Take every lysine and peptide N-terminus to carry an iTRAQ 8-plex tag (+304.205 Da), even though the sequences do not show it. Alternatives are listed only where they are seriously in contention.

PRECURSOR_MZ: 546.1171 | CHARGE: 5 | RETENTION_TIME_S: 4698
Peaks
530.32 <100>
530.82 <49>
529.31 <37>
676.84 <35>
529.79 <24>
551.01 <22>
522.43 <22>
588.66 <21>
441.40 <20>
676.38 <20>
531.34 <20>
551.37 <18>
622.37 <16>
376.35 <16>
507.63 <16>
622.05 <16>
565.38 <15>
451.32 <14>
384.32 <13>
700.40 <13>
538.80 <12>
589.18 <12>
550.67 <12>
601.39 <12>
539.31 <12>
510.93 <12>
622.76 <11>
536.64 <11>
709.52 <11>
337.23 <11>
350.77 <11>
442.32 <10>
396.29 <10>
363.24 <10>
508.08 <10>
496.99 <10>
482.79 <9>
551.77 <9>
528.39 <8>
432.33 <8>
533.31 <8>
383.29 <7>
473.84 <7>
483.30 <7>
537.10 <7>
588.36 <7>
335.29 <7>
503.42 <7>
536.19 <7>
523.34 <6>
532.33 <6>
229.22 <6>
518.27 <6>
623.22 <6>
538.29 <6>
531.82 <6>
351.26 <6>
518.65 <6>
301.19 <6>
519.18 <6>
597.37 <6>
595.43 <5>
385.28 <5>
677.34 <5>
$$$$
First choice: APQVYTIPPPKEQM[+15.9949]AK
Confidence in the match: very likely, 90%
PTMs: oxidation on M14
Backbone bonds with an ion: 5 of 15
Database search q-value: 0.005
Observed mass: 2725.549 Da
Peak assignments:
376.35 b1
451.32 y1
522.43 y2
523.34 y2 M+1
601.39 b3
676.84 y12+++
700.40 b4

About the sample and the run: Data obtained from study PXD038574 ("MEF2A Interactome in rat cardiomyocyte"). The sample derives from Rattus norvegicus. Recorded for this sample: strain: Sprague Dawley; material: primary neonatal cardiomyocytes; treatment: anti-Flag immunoprecipitation; medium: DMEM/F12 with 10% fetal bovine serum; mixed conditions: 3 Flag-MEF2A transfected and 3 non-transfected control IPs. Digestion was done with trypsin. The measurements used Orbitrap Fusion as the mass spectrometer and CID for fragmentation. Low-resolution MS/MS; allow 0.5 m/z on fragment masses.